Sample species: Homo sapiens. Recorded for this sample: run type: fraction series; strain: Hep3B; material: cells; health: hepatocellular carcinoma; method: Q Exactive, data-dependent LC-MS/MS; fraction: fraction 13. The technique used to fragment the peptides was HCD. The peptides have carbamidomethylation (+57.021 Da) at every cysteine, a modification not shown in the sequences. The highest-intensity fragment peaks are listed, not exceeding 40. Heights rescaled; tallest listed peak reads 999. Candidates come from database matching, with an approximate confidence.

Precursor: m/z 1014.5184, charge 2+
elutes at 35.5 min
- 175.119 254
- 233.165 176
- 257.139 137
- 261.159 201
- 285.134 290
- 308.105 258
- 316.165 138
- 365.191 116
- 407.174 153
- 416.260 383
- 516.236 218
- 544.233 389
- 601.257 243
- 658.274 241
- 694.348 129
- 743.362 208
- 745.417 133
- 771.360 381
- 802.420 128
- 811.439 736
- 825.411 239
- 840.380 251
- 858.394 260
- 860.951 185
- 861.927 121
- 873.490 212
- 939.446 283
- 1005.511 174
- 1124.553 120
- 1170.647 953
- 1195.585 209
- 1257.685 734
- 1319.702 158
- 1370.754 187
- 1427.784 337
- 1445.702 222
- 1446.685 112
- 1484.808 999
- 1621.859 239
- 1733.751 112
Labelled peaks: 1484.808 [y14] | 1170.647 [y10] | 811.439 [y15^2] | 1257.685 [y11] | 544.233 [b4] | 416.260 [y3] | 771.360 [b7] | 1427.784 [y13] | 858.394 [b8] | 308.105 [b2] | 175.119 [y1] | 840.380 [b8-H2O] | 601.257 [b5] | 658.274 [b6] | 1621.859 [y15] | 516.236 [a4] | 873.490 [y7] | 743.362 [a7] | 1370.754 [y12] | 1005.511 [p-H2O^2] | 407.174 [b3] | 745.417 [y6] | 802.420 [y15-H2O^2] | 861.927 [b16-H2O^2] | 365.191 [int HGGL]
Peptide candidates:
1. FCVHGGLSPSIQTLDQIR 99%
Precursor mass error: -1.8 ppm
Explained intensity: 75%
Protein: Serine/threonine-protein phosphatase 4 catalytic subunit (PPP4C, P60510)
Residues: 161-178
Protein's organism: Homo sapiens
Order not shown by the fragments: F1-C2, P9-I11, T13-D15, Q16-I17